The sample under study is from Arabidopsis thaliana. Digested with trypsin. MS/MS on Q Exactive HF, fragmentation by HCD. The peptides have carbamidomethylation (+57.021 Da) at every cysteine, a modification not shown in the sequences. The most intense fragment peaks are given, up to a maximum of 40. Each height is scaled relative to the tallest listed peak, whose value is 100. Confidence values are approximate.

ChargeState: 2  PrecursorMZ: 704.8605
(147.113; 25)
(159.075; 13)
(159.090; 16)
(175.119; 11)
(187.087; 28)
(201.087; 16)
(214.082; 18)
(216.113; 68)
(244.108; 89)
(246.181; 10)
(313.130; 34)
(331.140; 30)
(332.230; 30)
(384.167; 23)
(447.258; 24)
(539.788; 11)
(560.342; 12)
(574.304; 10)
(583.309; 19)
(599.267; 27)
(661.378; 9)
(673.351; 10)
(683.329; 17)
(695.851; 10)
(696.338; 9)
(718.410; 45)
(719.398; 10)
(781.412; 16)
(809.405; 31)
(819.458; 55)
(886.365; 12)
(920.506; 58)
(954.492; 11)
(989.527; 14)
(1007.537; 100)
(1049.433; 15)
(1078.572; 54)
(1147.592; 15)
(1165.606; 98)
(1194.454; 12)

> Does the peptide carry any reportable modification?
None to report.

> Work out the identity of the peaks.
y1 +K: 147.113
y3 +GK: 332.230
y4 +D: 447.258
y5 +I: 560.342
y7 +GT: 718.410
y8 +T: 819.458
y9 +T: 920.506
y10 +S: 1007.537
y11 +A: 1078.572
y11^2: 539.788
y12 +S: 1165.606
y12^2: 583.309
b2 +GW: 244.108
b3 +S: 331.140
y10-18: 989.527
y12-18: 1147.592
y12-18^2: 574.304
b3-18: 313.130
b4-18: 384.167
a2: 216.113
parent-18^2: 695.851
parent-17^2: 696.338
internal SA: 159.075
imm W: 159.090

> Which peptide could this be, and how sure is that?
GWSASTTGTIDGKK
How sure: 99%
Not ruled out: n/a

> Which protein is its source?
Thiohydroximate-O-sulfate sulfur/sulfate-lyase (nitrile-forming) NSP2 (NSP2, O49326), residues 432 to 445 (other genes whose proteins hold it: 1).

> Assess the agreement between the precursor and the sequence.
Error in ppm: +5.0 (calculated m/z 704.8570).

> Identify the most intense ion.
The identity of the m/z 1007.537 peak is y10: the last 10 residues (STTGTIDGKK), charge 1+.